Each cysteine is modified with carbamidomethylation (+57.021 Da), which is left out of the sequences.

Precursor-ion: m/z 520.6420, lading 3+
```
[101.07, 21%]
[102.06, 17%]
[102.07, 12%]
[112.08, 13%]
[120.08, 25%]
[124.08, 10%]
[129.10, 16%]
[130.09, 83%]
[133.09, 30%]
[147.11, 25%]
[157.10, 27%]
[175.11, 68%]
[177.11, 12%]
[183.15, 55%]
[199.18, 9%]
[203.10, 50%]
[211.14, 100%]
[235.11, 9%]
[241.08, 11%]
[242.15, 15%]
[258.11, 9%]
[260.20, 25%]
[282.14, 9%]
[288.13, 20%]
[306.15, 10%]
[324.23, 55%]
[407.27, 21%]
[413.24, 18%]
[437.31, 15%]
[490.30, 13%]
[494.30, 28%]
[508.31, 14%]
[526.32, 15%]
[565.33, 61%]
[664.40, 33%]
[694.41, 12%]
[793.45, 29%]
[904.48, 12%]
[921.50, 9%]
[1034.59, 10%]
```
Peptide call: TTPLILQEVASFLK (very strong, 99%)
Mods: none | Error: +4.6 ppm | Intensity explained: 87% | Protein: Arylsulfatase L (ARSL, P51690) | Organism: Homo sapiens
Matched peaks: 101.07 = immonium Q, 102.06 = immonium E, 120.08 = immonium F, 129.10 = y1-H2O, 130.09 = y1-NH3, 147.11 = y1, 175.11 = a2, 183.15 = internal-PL-CO, 203.10 = b2, 211.14 = internal-PL, 235.11 = internal-SF, 242.15 = internal-LQ, 258.11 = internal-QE, 260.20 = y2, 282.14 = b3-H2O, 288.13 = internal-ASF-H2O, 306.15 = internal-ASF, 324.23 = internal-PLI, 407.27 = y3, 413.24 = b4, 437.31 = internal-PLIL, 494.30 = y4, 508.31 = b5-H2O, 526.32 = b5, 565.33 = y5, 664.40 = y6, 694.41 = internal-PLILQE, 793.45 = y7, 904.48 = y8-NH3, 921.50 = y8, 1034.59 = y9

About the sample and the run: The sample analysed here came from Homo sapiens. Conditions of this sample: method: Q Exactive, LC-MS/MS. The proteins underwent trypsin digestion. Tandem mass spectra were obtained by HCD.